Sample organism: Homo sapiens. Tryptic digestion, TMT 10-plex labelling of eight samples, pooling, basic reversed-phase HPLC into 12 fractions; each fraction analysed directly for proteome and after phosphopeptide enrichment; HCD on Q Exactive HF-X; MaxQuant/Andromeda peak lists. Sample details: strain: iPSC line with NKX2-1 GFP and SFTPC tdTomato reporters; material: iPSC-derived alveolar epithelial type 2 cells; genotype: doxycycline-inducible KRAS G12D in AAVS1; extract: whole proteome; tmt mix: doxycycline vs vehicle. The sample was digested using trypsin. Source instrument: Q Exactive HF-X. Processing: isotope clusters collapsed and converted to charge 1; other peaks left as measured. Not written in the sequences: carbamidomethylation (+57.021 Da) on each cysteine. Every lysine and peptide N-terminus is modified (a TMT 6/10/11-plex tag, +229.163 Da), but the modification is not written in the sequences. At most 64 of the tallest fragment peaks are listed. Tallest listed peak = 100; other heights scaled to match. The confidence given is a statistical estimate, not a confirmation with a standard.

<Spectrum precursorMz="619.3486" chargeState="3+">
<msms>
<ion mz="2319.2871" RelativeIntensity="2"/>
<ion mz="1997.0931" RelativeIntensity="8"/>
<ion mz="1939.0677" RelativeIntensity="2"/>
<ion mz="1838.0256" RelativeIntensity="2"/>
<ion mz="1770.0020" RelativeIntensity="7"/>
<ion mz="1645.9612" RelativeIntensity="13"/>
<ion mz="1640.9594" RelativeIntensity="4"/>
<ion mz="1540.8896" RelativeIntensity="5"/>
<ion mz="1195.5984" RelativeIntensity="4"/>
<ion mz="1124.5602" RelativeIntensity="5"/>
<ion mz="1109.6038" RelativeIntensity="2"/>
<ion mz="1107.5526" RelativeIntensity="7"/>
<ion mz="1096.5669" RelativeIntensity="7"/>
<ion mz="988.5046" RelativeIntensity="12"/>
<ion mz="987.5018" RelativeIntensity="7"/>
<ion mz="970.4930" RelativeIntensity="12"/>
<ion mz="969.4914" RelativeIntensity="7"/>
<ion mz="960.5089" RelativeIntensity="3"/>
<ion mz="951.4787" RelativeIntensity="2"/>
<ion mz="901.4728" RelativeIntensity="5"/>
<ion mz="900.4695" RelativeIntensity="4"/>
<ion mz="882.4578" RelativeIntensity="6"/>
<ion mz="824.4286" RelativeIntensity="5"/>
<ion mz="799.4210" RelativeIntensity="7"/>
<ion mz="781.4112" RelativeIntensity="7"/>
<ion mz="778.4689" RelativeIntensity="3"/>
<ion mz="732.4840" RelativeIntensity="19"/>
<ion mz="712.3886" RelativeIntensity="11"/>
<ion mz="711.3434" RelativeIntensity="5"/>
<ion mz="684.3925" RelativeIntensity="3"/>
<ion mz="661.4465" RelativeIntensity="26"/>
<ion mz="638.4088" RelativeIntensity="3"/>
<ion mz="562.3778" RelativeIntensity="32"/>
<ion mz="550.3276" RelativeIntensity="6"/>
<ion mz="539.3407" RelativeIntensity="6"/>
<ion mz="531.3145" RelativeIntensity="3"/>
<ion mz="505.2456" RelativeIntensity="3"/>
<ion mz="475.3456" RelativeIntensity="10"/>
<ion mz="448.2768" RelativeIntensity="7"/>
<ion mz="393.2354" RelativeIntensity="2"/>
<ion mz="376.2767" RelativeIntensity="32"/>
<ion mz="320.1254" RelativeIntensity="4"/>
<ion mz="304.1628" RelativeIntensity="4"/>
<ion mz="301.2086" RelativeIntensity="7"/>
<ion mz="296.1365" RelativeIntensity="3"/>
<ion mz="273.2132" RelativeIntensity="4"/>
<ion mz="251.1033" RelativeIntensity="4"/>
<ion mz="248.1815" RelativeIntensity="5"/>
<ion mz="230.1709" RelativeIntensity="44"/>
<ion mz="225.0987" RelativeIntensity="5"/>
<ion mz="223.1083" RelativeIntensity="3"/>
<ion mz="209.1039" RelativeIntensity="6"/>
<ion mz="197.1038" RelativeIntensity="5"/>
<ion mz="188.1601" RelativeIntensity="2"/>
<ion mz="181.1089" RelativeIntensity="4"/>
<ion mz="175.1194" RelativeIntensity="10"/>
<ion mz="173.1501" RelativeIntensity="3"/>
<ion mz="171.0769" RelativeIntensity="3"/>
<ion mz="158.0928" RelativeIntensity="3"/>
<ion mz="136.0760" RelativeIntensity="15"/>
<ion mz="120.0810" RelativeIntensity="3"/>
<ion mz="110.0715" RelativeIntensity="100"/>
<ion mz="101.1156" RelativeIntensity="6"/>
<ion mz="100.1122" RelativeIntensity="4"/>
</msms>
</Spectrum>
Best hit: AFTYSTSHAVSVK (0.99)
Monoisotopic mass: 1855.0245 Da; Mass error: -0.3 ppm; Backbone bonds with an ion: 11 of 12; From protein: Zinc finger protein 121 (ZNF121, P58317); Organism: Homo sapiens; Residues whose order the peaks leave open: T3-Y4
Ions assigned: 376.28 = y1 | 475.35 = y2 | 562.38 = y3 | 661.45 = y4 | 732.48 = y5 | 301.21 = b1 | 448.28 = b2 | 712.39 = b4 | 799.42 = b5 | 900.47 = b6 | 987.50 = b7 | 1124.56 = b8 | 1195.60 = b9 | 531.31 = b3-H2O | 781.41 = b5-H2O | 882.46 = b6-H2O | 969.49 = b7-H2O | 273.21 = a1 | 684.39 = a4 | 1096.57 = a8 | 181.11 = int HA-CO | 197.10 = int SH-CO | 209.10 = int HA | 223.11 = int YS-CO | 225.10 = int SH | 251.10 = int YS | 296.14 = int SHA | 110.07 = H immonium | 120.08 = F immonium | 136.08 = Y immonium | 230.17 = intact tag